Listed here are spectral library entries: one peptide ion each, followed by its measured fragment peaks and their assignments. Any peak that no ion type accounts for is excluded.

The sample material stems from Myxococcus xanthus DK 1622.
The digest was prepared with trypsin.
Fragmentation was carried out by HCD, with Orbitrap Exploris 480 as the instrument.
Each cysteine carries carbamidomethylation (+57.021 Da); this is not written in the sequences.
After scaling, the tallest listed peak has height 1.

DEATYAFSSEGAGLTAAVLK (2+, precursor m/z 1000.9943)
260.196;0.22 = y2
316.113;0.39 = b3
318.144;0.10 = internal ATY-18
336.156;0.12 = internal ATY
359.264;0.13 = y3
399.152;0.60 = b4-18
417.162;0.39 = b4
430.301;0.17 = y4
501.340;0.16 = y5
562.214;0.45 = b5-18
580.227;0.10 = b5
602.387;0.25 = y6
633.249;0.25 = b6-18
651.264;0.36 = b6
715.475;0.10 = y7
772.494;0.35 = y8
780.322;0.16 = b7-18
843.530;0.08 = y9
867.352;0.09 = b8-18
900.554;0.52 = y10
992.474;0.17 = parent-17^2
1029.598;0.31 = y11
1116.635;0.51 = y12
1203.658;1.00 = y13
1332.720;0.09 = y14-18
1350.726;0.94 = y14
1403.767;0.09 = y15-18
1421.776;0.65 = y15
1584.846;0.28 = y16
Assignment confidence: 0.99

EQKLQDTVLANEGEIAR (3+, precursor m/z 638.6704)
359.235;0.20 = y3
413.210;0.19 = b7-18^2
422.214;0.09 = b7^2
462.744;0.15 = b8-18^2
471.749;0.10 = b8^2
488.279;0.09 = y4
545.306;0.74 = y5
656.335;0.09 = y6-18
674.350;0.34 = y6
724.359;0.10 = b6-18
771.360;0.16 = y7-17
788.391;0.92 = y7
820.427;0.10 = y15-17^2
825.405;0.16 = b7-18
842.396;0.26 = y8-17
843.415;0.22 = b7
859.429;1.00 = y8
924.488;0.27 = b8-18
925.476;0.13 = b8-17
942.497;0.19 = b8
955.488;0.19 = y9-17
972.515;0.58 = y9
Assignment confidence: 0.99

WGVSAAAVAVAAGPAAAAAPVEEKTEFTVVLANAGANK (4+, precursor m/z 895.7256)
297.155;0.16 = internal AAGP
389.214;0.17 = y4
453.244;0.23 = internal PAAAAA
574.294;0.29 = y6
643.320;0.30 = b7
645.333;0.58 = y7
742.389;0.49 = b8
758.409;0.56 = y8
813.422;0.56 = b9
823.760;0.17 = y25^3
857.483;0.67 = y9
912.489;0.32 = b10
956.542;0.23 = y10
983.515;0.22 = b11
1000.525;0.16 = y19-17^2
1009.037;1.00 = y19^2
1044.551;0.56 = y20^2
1054.560;0.26 = b12
1057.592;0.24 = y11
1080.068;0.39 = y21^2
1080.568;0.61 = y21^2+i
1111.587;0.46 = b13
1115.593;0.61 = y22^2
1151.103;0.34 = y23^2
1204.659;0.20 = y12
1235.148;0.55 = y25^2
1235.657;0.94 = y25^2+i
1263.663;0.50 = y26^2
1299.184;0.17 = y27^2
1334.703;0.16 = y28^2
1434.748;0.15 = y14
2017.053;0.16 = y19
Assignment confidence: 0.99

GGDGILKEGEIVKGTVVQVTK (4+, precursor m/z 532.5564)
286.140;0.18 = internal DGI
287.099;0.24 = b4
347.232;0.26 = y3
372.188;0.33 = a5
386.243;0.13 = internal VKGT
400.183;0.12 = b5
457.276;0.14 = y4-18
458.261;0.25 = y4-17
475.290;0.44 = y4
480.299;0.33 = y9^2
528.055;0.15 = parent-18^4
528.305;0.13 = parent-17^4
529.835;0.14 = y10^2
538.986;0.24 = y15^3
576.681;0.87 = y16^3
586.377;0.15 = y11^2
614.377;0.24 = y17^3
633.384;0.78 = y18^3
633.717;1.00 = y18^3+i
671.727;0.52 = y19^3
673.425;0.12 = y6
679.405;0.22 = y13^2
679.903;0.22 = y13^2+i
734.922;0.14 = y14-18^2
735.419;0.15 = y14-17^2
743.928;0.60 = y14^2
807.974;0.32 = y15^2
831.495;0.67 = y8
864.519;0.16 = y16^2
956.472;0.11 = b10
959.590;0.29 = y9
Assignment confidence: 0.99

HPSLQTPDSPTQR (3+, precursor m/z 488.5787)
251.143;0.31 = y4^2
282.150;0.20 = b5^2
285.656;0.12 = y5-18^2
300.120;0.13 = internal PDS
322.153;0.09 = b3
391.693;0.20 = y7-18^2
400.699;0.72 = y7^2
404.227;0.13 = y3
417.227;0.12 = b4-18
426.238;0.09 = internal PSLQ
435.236;0.28 = b4
501.279;0.69 = y4
535.299;0.08 = a5
545.282;0.19 = b5-18
563.295;0.58 = b5
588.310;0.99 = y5
646.331;0.23 = b6-18
664.342;0.33 = b6
703.338;0.59 = y6
782.380;0.18 = y7-18
800.390;1.00 = y7
901.441;0.12 = y8
Assignment confidence: 0.99